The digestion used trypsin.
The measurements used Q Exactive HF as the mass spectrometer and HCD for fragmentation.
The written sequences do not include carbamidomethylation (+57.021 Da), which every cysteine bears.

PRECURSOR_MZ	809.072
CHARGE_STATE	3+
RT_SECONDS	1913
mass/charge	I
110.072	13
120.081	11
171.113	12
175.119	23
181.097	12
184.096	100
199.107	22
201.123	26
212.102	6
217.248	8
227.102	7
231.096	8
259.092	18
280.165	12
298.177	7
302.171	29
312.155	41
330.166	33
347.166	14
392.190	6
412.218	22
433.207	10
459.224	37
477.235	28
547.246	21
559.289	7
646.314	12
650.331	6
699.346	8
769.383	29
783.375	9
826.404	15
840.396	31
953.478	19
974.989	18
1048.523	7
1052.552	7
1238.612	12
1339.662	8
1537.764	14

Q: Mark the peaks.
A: 175.119 [y1 +R], 347.166 [y3 +GD], 547.246 [y5 +AE], 646.314 [y6 +V], 783.375 [y7 +H], 392.190 [y7²⁺], 840.396 [y8 +G], 953.478 [y9 +I], 1052.552 [y10 +V], 1238.612 [y12 +GE], 1339.662 [y13 +T], 1537.764 [y15 +PT], 769.383 [y15²⁺], 826.404 [y16²⁺ +N], 974.989 [y19²⁺ +PTV], 650.331 [y19³⁺], 1048.523 [y20²⁺ +F], 330.166 [b2 +K(succ)T], 477.235 [b3 +F], 312.155 [b2-H2O], 459.224 [b3-H2O], 201.123 [a1], 302.171 [a2], 171.113 [internal IG], 181.097 [internal PT-H2O], 199.107 [internal PT], 212.102 [internal NP], 280.165 [internal PTV-H2O], 298.177 [internal PTV], 412.218 [internal PTVN], 110.072 [immonium H], 120.081 [immonium F]

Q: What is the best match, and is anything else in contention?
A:
- K(succ)TFPTVNPTTGEVIGHVAEGDR (secure)